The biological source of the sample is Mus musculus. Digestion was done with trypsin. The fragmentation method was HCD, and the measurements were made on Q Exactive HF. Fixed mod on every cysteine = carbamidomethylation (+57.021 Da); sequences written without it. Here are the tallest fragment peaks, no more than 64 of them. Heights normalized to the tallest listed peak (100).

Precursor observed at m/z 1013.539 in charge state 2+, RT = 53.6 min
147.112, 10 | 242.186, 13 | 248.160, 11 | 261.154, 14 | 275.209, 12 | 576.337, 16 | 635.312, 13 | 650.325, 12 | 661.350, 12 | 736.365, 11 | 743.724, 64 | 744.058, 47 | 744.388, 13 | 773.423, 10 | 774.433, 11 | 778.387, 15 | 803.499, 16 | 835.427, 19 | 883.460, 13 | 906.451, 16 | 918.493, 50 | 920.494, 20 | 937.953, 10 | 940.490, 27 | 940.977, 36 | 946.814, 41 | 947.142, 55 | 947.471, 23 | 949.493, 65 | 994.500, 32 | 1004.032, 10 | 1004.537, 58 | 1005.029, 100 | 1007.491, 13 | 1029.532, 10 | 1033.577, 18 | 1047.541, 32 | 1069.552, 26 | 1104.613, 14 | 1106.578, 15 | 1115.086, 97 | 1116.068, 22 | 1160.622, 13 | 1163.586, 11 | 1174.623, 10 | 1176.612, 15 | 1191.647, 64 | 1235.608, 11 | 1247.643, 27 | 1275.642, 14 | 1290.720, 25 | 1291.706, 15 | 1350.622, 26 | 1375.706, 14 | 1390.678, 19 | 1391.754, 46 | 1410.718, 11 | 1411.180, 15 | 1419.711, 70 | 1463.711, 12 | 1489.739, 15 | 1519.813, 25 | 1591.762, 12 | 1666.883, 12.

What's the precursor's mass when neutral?
It comes to 2025.063 Da, via (m/z − 1.00728) × 2.

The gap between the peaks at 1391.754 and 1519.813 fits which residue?
That is a gap of 128.059, so it matches glutamine (Q) (residue mass 128.059).

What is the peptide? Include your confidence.
KGSSFQTVSALFRENLNK
Confidence: 99%

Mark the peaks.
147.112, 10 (y1) | 242.186, 13 (n/a) | 248.160, 11 (n/a) | 261.154, 14 (y2) | 275.209, 12 (n/a) | 576.337, 16 (n/a) | 635.312, 13 (b6) | 650.325, 12 (n/a) | 661.350, 12 (n/a) | 736.365, 11 (b7) | 743.724, 64 (n/a) | 744.058, 47 (n/a) | 744.388, 13 (n/a) | 773.423, 10 (y6) | 774.433, 11 (n/a) | 778.387, 15 (n/a) | 803.499, 16 (n/a) | 835.427, 19 (b8) | 883.460, 13 (b16 2+) | 906.451, 16 (n/a) | 918.493, 50 (n/a) | 920.494, 20 (y7) | 937.953, 10 (n/a) | 940.490, 27 (b17 2+) | 940.977, 36 (y17-NH3 2+) | 946.814, 41 (n/a) | 947.142, 55 (n/a) | 947.471, 23 (n/a) | 949.493, 65 (y17 2+) | 994.500, 32 (n/a) | 1004.032, 10 (n/a) | 1004.537, 58 (p-H2O 2+) | 1005.029, 100 (p-NH3 2+) | 1007.491, 13 (n/a) | 1029.532, 10 (n/a) | 1033.577, 18 (y8) | 1047.541, 32 (n/a) | 1069.552, 26 (n/a) | 1104.613, 14 (y9) | 1106.578, 15 (b11) | 1115.086, 97 (n/a) | 1116.068, 22 (n/a) | 1160.622, 13 (n/a) | 1163.586, 11 (n/a) | 1174.623, 10 (y10-NH3) | 1176.612, 15 (n/a) | 1191.647, 64 (y10) | 1235.608, 11 (n/a) | 1247.643, 27 (n/a) | 1275.642, 14 (n/a) | 1290.720, 25 (y11) | 1291.706, 15 (n/a) | 1350.622, 26 (n/a) | 1375.706, 14 (n/a) | 1390.678, 19 (n/a) | 1391.754, 46 (y12) | 1410.718, 11 (n/a) | 1411.180, 15 (n/a) | 1419.711, 70 (n/a) | 1463.711, 12 (n/a) | 1489.739, 15 (n/a) | 1519.813, 25 (y13) | 1591.762, 12 (n/a) | 1666.883, 12 (y14).

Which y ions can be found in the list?
y1, y2, y6, y7, y8, y9, y10, y11, y12, y13, y14 and y17.

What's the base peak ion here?
The signal at m/z 1005.029 corresponds to p-NH3 2+, namely the whole peptide after loss of ammonia.

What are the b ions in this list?
b6, b7, b8, b11, b16 and b17.

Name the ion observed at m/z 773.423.
m/z 773.423, ion y6, the last 6 residues (RENLNK), charge 1+.